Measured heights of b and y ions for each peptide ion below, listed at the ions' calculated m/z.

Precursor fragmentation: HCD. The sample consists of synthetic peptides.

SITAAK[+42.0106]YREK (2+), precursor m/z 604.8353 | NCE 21
147.113 9 y1
201.123 18 b2
276.155 3 y2
302.171 12 b3
373.208 2 b4
432.257 6 y3
444.245 3 b5
454.253 15 y7++
504.777 100 y8++
561.319 4 y9++
595.320 18 y4
614.351 4 b6
765.425 22 y5
836.462 24 y6
907.500 18 y7
933.515 3 b8
1008.547 36 y8
1062.558 10 b9

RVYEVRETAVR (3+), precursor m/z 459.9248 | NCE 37
175.119 88 y1
256.177 13 b2
274.187 8 y2
345.224 19 y3
402.230 14 b6++
415.746 100 y7++
419.240 30 b3
446.272 38 y4
466.751 6 b7++
517.275 20 b8++
548.283 95 b4
552.793 28 b9++
561.799 38 y9++
575.315 55 y5
602.328 13 b10++
611.333 43 y10++
647.351 17 b5

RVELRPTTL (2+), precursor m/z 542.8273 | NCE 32
233.150 25 y2
327.706 75 b5++
385.219 75 b3
431.250 50 y4
477.280 25 b8++
700.435 100 y6
829.478 75 y7
928.546 75 y8

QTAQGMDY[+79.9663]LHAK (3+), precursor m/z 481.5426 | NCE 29
147.113 20 y1
218.150 24 y2
230.114 8 b2
234.650 2 y4++
301.151 14 b3
355.209 25 y3
356.165 9 y5++
413.678 26 y6++
468.293 21 y4
479.199 14 y7++
486.231 10 b5
507.709 37 y8++
571.739 2 y9++
607.257 3 y10++
711.323 30 y5
826.349 100 y6
957.390 9 y7
1014.411 25 y8

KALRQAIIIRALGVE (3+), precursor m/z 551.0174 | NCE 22
148.060 54 y1
247.129 5 y2
304.150 8 y3
334.714 5 b6++
379.232 1 y7++
391.256 35 b7++
435.774 4 y8++
447.798 20 b8++
469.325 3 b4
504.340 5 b9++
582.390 5 b10++
617.909 3 b11++
644.373 7 y6
668.420 2 b6
674.451 27 b12++
702.962 29 b13++
726.456 10 y13++
752.496 100 b14++
757.457 14 y7
761.975 35 y14++
781.504 4 b7
870.541 18 y8
894.588 2 b8
983.625 2 y9

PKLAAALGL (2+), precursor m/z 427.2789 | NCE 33
132.102 69 y1
189.123 100 y2
226.155 27 b2
241.160 1 b5++
276.679 2 b6++
302.207 7 y3
339.239 13 b3
410.276 14 b4
481.313 17 b5
552.350 52 b6
665.434 16 b7
722.456 11 b8
756.498 1 y8

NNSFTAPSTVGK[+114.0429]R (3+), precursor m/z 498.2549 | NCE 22
175.119 3 y1
229.093 34 b2
237.643 1 y3++
287.177 10 y4++
316.125 10 b3
337.701 9 y5++
417.257 5 y2
429.743 100 y7++
463.194 2 b4
465.262 24 y8++
474.278 72 y3
515.786 24 y9++
564.241 4 b5
573.347 27 y4
589.320 27 y10++
632.836 36 y11++
635.278 12 b6
674.394 14 y5
689.857 9 y12++
761.426 12 y6
819.363 1 b8
858.479 27 y7
920.411 3 b9
929.516 4 y8
1030.564 2 y9

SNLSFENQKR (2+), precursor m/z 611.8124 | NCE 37
175.119 22 y1
202.082 100 b2
303.214 5 y2
315.166 10 b3
337.683 2 y5++
402.198 2 b4
411.217 7 y6++
431.272 5 y3
454.733 11 y7++
511.275 7 y8++
545.315 25 y4
568.296 1 y9++
674.358 33 y5
821.426 49 y6
908.458 87 y7
1021.543 21 y8

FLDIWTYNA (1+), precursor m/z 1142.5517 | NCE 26
204.098 12 y2
261.160 14 b2
367.161 17 y3
376.187 100 b3
468.209 10 y4
489.271 43 b4
654.288 30 y5
675.350 45 b5
767.372 3 y6
776.398 40 b6
939.461 16 b7
1053.504 6 b8

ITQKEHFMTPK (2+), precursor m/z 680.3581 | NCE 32
147.113 20 y1
215.139 12 b2
244.166 100 y2
345.213 26 y3
471.293 3 b4
476.254 7 y4
509.263 8 y8++
573.292 8 y9++
600.335 7 b5
607.305 3 b10++
623.322 13 y5
623.816 36 y10++
737.394 6 b6
760.381 23 y6
884.462 10 b7
889.424 25 y7
1015.503 10 b8
1017.519 27 y8
1116.551 17 b9
1145.577 11 y9
1246.625 5 y10

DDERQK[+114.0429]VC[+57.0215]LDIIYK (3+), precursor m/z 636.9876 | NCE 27
147.113 31 y1
231.061 12 b2
310.176 39 y2
423.260 16 y3
443.704 32 b6++
462.747 7 y7++
493.239 29 b7++
516.205 9 b4
536.344 15 y4
573.254 16 b8++
629.796 6 b9++
633.350 8 y9++
644.263 17 b5
651.371 32 y5
687.309 22 b10++
743.851 24 b11++
764.455 32 y6
775.430 26 y11++
800.393 13 b12++
839.951 17 y12++
886.401 17 b6
897.464 11 y13++
924.486 100 y7
985.470 16 b7
1023.554 27 y8